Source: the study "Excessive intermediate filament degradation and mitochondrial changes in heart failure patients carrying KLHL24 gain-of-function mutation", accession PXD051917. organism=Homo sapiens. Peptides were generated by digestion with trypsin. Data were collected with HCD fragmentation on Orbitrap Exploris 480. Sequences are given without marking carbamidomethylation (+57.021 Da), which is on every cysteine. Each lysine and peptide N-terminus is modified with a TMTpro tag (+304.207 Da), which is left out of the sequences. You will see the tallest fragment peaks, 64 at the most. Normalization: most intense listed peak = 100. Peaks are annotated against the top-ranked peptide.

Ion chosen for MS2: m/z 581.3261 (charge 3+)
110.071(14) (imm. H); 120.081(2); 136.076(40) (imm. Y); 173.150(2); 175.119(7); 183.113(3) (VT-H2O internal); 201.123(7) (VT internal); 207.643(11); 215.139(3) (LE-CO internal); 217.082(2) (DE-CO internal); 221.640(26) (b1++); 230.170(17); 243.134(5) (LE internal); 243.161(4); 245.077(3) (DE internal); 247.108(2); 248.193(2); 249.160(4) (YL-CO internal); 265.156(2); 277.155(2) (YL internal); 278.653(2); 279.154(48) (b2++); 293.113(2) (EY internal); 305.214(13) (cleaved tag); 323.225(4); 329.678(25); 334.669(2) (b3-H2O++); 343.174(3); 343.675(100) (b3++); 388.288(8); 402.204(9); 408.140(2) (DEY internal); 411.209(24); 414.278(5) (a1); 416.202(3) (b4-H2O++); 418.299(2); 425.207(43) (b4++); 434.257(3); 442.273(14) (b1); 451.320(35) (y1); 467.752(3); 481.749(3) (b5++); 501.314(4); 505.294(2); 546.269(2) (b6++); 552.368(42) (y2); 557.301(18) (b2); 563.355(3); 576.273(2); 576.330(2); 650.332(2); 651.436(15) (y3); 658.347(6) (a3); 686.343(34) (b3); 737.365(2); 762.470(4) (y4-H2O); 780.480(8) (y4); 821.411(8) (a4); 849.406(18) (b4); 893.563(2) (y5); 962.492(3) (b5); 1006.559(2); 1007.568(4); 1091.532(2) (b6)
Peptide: HDEYLEVTK, probability 0.99
Modifications: only the fixed ones
Cleavages seen: 8 of 8
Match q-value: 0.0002
Species: Homo sapiens